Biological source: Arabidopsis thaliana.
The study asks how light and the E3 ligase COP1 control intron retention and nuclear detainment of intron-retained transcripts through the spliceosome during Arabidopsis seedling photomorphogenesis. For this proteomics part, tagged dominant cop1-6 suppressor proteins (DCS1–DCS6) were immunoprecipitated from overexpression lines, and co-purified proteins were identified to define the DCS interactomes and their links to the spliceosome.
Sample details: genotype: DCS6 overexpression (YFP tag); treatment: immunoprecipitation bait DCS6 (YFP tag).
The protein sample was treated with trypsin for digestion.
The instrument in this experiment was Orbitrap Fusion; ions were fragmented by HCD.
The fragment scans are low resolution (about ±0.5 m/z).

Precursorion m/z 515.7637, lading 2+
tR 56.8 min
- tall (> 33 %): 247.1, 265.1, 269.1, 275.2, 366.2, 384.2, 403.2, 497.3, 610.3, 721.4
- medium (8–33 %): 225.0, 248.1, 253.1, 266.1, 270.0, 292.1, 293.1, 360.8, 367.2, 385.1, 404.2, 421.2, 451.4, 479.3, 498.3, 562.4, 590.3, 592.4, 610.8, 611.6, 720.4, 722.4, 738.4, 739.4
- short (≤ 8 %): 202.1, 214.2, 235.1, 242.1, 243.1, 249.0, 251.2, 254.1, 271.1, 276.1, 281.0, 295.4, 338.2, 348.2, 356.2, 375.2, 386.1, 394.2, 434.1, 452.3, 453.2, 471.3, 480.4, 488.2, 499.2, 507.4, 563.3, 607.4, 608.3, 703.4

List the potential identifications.
- EYQIIDHL (prob. 0.99)

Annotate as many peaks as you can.
m/z 251.2: y2-H2O
m/z 265.1: a2
m/z 269.1: y2
m/z 275.2: b2-H2O
m/z 293.1: b2
m/z 366.2: y3-H2O
m/z 367.2: y3-H2O M+1
m/z 384.2: y3
m/z 385.1: y3 M+1
m/z 403.2: b3-H2O
m/z 421.2: b3
m/z 451.4: y7²⁺
m/z 497.3: y4
m/z 498.3: y4 M+1
m/z 610.3: y5
m/z 720.4: y6-H2O
m/z 738.4: y6
m/z 739.4: y6 M+1

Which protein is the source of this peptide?
Small ribosomal subunit protein uS5y/uS5u/uS5v (RPS2B, Q93VB8), residues 83 to 90 (not unique: other genes encoding it, 6).

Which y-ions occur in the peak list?
y2, y3, y4, y5, y6 and y7.

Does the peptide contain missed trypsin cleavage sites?
No, none.

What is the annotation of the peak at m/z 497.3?
m/z: 497.3 | Ion: y4 | Description: the last 4 residues (IDHL), charge 1+